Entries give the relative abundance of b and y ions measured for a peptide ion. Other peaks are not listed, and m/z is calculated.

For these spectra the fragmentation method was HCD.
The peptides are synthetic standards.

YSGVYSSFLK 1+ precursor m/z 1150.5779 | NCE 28
  147.113|100 "y1"
  251.103|90 "b2"
  260.197|200 "y2"
  308.124|130 "b3"
  407.193|490 "b4"
  407.265|440 "y3"
  494.297|750 "y4"
  570.256|200 "b5"
  581.329|1000 "y5"
  657.288|110 "b6"
  744.393|860 "y6"
  843.461|80 "y7"
  891.388|290 "b8"
  900.483|380 "y8"
  987.515|190 "y9"
  1004.472|250 "b9"

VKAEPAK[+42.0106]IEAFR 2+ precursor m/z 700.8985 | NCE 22
  228.171|390 "b2"
  299.208|90 "b3"
  322.187|10 "y2"
  393.224|60 "y3"
  428.250|440 "b4"
  487.277|100 "y8++"
  522.267|50 "y4"
  525.303|20 "b5"
  551.798|40 "y9++"
  587.317|40 "y10++"
  596.340|10 "b6"
  635.351|70 "y5"
  651.364|270 "y11++"
  766.446|40 "b7"
  805.457|40 "y6"
  876.494|30 "y7"
  879.530|30 "b8"
  973.547|1000 "y8"
  1079.609|10 "b10"
  1102.589|210 "y9"
  1173.626|700 "y10"

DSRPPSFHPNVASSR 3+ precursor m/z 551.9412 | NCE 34
  175.119|440 "y1"
  203.066|40 "b2"
  262.151|50 "y2"
  349.183|160 "y3"
  359.167|190 "b3"
  365.696|880 "y7++"
  394.190|10 "b7++"
  420.220|390 "y4"
  434.225|110 "y8++"
  462.720|230 "b8++"
  511.246|60 "b9++"
  519.289|360 "y5"
  553.273|20 "b5"
  568.268|90 "b10++"
  599.802|60 "y11++"
  617.802|40 "b11++"
  633.331|380 "y6"
  640.305|120 "b6"
  648.328|210 "y12++"
  653.320|30 "b12++"
  730.384|1000 "y7"
  787.373|480 "b7"
  867.443|20 "y8"
  924.432|330 "b8"

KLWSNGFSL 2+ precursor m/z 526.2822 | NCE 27
  132.102|580 "y1"
  219.134|1000 "y2"
  242.186|60 "b2"
  343.685|20 "b6++"
  366.202|30 "y3"
  428.266|160 "b3"
  460.735|110 "b8++"
  515.298|40 "b4"
  629.341|40 "b5"
  686.362|320 "b6"
  810.378|30 "y7"
  833.430|680 "b7"
  920.462|460 "b8"

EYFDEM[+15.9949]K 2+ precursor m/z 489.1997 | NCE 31
  147.113|169 "y1"
  293.113|84 "b2"
  294.148|374 "y2"
  343.147|217 "y5++"
  423.191|229 "y3"
  538.218|1000 "y4"
  685.286|735 "y5"
  848.349|24 "y6"